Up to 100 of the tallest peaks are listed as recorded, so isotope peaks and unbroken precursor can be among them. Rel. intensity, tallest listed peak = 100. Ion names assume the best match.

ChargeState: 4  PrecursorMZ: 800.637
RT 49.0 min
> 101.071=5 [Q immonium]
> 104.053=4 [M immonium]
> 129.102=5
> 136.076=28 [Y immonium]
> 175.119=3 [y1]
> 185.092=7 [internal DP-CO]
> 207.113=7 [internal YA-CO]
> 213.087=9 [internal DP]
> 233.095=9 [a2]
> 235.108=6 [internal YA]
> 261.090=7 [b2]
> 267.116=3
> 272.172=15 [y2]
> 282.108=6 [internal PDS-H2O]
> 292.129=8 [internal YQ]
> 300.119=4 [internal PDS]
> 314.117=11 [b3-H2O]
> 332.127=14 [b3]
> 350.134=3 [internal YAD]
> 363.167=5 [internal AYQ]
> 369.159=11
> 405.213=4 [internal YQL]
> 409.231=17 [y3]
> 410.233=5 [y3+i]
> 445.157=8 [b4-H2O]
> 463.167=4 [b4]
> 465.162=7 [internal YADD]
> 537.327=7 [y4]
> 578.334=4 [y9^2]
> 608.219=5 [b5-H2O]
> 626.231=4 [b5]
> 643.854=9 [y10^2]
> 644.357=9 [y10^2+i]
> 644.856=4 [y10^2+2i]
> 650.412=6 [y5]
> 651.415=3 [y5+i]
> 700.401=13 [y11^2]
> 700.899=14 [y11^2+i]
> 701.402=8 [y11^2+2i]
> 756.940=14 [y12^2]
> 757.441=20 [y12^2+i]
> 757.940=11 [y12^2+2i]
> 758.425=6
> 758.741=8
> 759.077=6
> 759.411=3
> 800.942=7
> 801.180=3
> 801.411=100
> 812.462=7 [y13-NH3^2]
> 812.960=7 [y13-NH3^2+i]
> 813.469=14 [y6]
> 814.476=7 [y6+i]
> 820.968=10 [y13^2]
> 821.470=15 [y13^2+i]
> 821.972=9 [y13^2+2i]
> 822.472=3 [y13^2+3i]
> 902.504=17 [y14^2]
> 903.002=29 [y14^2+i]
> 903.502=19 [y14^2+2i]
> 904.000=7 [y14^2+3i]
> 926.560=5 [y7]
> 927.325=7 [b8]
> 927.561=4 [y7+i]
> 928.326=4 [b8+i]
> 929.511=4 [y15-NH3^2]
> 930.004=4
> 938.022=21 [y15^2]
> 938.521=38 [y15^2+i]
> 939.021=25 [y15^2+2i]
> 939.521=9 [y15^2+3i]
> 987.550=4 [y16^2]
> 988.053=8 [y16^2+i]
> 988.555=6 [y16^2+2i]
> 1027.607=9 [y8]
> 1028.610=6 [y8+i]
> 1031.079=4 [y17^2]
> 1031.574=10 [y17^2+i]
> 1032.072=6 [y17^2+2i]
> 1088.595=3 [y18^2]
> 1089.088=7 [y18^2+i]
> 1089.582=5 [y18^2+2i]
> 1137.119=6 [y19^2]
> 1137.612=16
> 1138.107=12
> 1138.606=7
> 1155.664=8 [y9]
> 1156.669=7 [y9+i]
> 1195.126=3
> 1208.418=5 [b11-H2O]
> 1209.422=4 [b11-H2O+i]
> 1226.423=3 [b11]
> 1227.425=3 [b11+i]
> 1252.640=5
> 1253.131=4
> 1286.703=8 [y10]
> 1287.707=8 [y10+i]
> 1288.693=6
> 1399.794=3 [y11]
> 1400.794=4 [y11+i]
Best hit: EMAMYADDPDSVAYQLLMQTLYLKHPR (99%)
Mods: none; Formula: C142H219N35O43S3; Bonds covered: 23 of 26

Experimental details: Taxon: Akkermansia muciniphila ATCC BAA-835. Sample conditions: strain: MucT (ATCC BAA-835); material: cells; medium: basal medium; treatment: vehicle control; time: 21 h. Proteins were proteolysed with trypsin. Tandem mass spectra were obtained on Orbitrap Exploris 480 by means of HCD fragmentation.